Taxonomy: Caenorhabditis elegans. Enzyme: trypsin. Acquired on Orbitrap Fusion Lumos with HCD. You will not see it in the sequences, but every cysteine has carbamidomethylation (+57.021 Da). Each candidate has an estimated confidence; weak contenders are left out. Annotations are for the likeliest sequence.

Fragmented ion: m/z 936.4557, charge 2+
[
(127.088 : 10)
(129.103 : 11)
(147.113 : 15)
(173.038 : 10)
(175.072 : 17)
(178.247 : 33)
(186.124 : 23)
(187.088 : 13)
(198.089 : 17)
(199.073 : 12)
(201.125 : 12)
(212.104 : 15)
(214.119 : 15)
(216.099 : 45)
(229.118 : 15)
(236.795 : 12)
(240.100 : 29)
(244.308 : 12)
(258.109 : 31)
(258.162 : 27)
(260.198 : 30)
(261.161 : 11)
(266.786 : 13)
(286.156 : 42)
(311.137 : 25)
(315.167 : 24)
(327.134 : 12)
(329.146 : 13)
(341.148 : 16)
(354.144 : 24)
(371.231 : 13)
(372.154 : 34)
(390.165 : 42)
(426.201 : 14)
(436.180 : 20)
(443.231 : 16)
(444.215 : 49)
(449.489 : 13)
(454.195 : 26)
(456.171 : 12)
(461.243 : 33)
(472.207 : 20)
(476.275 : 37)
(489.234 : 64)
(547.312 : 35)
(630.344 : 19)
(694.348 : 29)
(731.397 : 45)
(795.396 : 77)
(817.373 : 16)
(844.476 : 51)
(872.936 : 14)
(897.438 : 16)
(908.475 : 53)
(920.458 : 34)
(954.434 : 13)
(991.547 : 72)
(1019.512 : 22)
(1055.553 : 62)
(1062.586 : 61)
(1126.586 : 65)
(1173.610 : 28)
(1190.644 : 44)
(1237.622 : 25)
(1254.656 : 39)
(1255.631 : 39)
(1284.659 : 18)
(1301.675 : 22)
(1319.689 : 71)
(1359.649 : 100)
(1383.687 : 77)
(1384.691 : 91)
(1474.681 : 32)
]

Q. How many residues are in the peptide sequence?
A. It contains 17 residues.

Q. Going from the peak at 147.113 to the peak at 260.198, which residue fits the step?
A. The distance between the peaks is 113.085, which fits the residue mass of leucine or isoleucine (L/I), 113.084.

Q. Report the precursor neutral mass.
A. 1870.897 Da; that is (m/z − 1.00728) times 2.

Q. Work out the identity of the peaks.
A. y1 147.113; y2 260.198; y4 476.275; y5 547.312; y6 694.348; y7 795.396; y8 908.475; y9 1055.553; y10 1126.586; y11 1254.656; y12 1383.687; b2 175.072; b4 390.165; b5 489.234; b8 817.373; y1-H2O 129.103; y3-H2O 371.231; y7-CH4SO 731.397; y8-CH4SO 844.476; y9-CH4SO 991.547; y10-CH4SO 1062.586; y11-CH4SO 1190.644; y11-NH3 1237.622; y12-CH4SO 1319.689; b3-H2O 258.109; b4-H2O 372.154; b5-NH3 472.207; internal-EQA-H2O 311.137; internal-TNV 315.167; internal-EQA 329.146; y12 isotope 1384.691

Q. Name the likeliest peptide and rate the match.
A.
1. SSTNVEQAFLTM(ox)ASEIK - 99%